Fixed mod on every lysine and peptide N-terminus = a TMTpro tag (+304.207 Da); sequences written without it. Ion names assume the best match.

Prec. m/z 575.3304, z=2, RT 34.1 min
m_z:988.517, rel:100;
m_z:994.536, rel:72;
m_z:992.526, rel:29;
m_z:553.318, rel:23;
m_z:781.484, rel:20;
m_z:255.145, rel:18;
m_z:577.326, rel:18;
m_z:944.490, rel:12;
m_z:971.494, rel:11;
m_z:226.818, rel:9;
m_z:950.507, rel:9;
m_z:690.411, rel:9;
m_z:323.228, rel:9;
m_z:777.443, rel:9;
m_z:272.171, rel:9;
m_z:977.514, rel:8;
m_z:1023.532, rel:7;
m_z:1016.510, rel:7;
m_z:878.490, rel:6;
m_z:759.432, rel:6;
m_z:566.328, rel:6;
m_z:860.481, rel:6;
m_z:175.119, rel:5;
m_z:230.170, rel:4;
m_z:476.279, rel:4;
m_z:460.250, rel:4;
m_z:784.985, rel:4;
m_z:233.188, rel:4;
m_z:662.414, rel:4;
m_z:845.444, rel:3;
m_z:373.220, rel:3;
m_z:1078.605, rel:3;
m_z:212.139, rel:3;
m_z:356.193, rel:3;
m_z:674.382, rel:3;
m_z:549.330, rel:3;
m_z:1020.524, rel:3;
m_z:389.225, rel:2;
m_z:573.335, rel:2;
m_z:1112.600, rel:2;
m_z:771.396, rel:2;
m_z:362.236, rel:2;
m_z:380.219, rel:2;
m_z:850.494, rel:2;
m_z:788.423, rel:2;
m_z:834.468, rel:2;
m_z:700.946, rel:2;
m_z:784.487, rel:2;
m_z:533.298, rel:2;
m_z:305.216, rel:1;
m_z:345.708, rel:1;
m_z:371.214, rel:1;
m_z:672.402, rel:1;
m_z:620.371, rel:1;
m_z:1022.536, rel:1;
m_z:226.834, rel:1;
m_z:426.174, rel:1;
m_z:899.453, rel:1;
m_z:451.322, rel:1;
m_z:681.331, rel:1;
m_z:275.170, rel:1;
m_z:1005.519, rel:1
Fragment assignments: 255.145 [y2-NH3], 577.326 [b3], 690.411 [b4], 777.443 [b5], 272.171 [y2], 878.490 [b6], 759.432 [b5-H2O], 566.328 [precursor-H2O^2], 860.481 [b6-H2O], 175.119 [y1], 476.279 [b2], 460.250 [y4], 662.414 [a4], 373.220 [y3], 356.193 [y3-NH3], 674.382 [y6], 549.330 [a3], 573.335 [y5], 771.396 [y7-NH3], 362.236 [b1], 850.494 [a6], 788.423 [y7], 305.216 [cleaved tag], 672.402 [b4-H2O]
Proposed sequence: GNTISTPR
Match probability: 0.99
PTMs: only the fixed ones
Elemental formula: C42[13C]7H85N13[15N]2O16
Error: -1.0 ppm
Explained intensity: 26%
Cleavages seen: 7 of 7
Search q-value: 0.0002
Neutral mass: 1148.646 Da

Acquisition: Digestion: trypsin. Instrument: Orbitrap Fusion Lumos.